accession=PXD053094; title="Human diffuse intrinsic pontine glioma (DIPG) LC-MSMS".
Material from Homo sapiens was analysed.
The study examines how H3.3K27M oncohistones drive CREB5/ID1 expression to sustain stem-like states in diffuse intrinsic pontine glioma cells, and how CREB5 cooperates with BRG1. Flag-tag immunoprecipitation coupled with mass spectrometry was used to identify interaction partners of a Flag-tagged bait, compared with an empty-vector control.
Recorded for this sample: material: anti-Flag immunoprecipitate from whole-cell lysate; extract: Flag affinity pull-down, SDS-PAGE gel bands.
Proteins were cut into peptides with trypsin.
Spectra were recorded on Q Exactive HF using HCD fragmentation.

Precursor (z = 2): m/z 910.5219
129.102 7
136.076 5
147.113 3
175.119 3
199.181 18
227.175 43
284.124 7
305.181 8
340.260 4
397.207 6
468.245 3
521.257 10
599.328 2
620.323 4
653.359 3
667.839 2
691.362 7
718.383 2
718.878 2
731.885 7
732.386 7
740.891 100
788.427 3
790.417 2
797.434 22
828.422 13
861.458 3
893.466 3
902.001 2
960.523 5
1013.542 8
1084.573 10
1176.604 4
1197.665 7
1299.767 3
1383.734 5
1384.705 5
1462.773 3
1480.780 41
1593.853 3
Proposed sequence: LLLPGELAK[Carbamidomethyl]HAVSEGTK - fairly confident
Modified residues: carbamidomethylation on K9
Formula: C81H138N22O25
Theoretical neutral mass: 1819.0203 Da
Precursor mass error: +4.9 ppm
Share of listed intensity explained: 91%
Cleavages seen: 12 of 16
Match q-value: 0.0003
Residues the ladder does not order: G5-E6, S13-E14, G15-T16
Ions assigned:
- y1-H2O, 129.10
- y1, 147.11
- a2, 199.18
- b2, 227.18
- internal-PGE, 284.12
- y3, 305.18
- b3, 340.26
- internal-LPGE, 397.21
- internal-PGELA, 468.25
- y5, 521.26
- y11++, 599.33
- y6, 620.32
- internal-PGELAK[Carbamidomethyl], 653.36
- y7, 691.36
- y14-H2O++, 731.89
- y14-NH3++, 732.39
- y14++, 740.89
- y15-H2O++, 788.43
- y15++, 797.43
- y8, 828.42
- precursor-NH3++, 902.00
- y9, 1013.54
- y10, 1084.57
- y11, 1197.67
- b12, 1299.77
- y13, 1383.73
- y14-H2O, 1462.77
- y14, 1480.78
- y15, 1593.85